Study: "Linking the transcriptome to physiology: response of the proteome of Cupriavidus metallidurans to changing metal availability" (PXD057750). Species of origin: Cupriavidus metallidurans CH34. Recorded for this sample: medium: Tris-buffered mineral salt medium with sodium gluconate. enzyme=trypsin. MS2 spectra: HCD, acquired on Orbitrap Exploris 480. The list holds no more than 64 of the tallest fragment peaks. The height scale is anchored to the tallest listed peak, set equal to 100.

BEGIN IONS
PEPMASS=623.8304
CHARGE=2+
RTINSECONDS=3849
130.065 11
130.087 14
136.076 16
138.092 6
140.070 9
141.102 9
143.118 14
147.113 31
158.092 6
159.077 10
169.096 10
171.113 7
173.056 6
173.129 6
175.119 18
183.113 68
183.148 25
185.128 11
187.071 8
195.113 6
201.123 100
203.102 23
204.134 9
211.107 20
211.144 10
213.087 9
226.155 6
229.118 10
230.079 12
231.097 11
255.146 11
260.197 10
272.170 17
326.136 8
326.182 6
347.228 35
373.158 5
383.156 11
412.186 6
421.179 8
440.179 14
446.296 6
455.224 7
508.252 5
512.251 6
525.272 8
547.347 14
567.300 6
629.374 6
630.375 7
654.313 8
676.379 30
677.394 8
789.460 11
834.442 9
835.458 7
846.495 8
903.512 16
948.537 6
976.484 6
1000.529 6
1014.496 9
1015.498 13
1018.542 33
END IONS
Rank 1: EVDGGLETVSIK, secure
Modifications: none | Molecular formula: C53H91N13O21 | Calculated monoisotopic mass: 1245.6452 Da | Mass error: +0.8 ppm | Backbone bonds with an ion: 10 of 11 | Species: Cupriavidus metallidurans
Matched peaks: 147.113 y1; 260.197 y2; 347.228 y3; 446.296 y4; 547.347 y5; 676.379 y6; 789.460 y7; 846.495 y8; 903.512 y9; 1018.542 y10; 229.118 b2; 130.087 y1-NH3; 1000.529 y10-H2O; 211.107 b2-H2O; 326.136 b3-H2O; 383.156 b4-H2O; 440.179 b5-H2O; 201.123 a2; 143.118 int GL-CO; 171.113 int GL; 173.056 int DG; 203.102 int ET-CO; 213.087 int ET-H2O; 230.079 int DGG; 231.097 int ET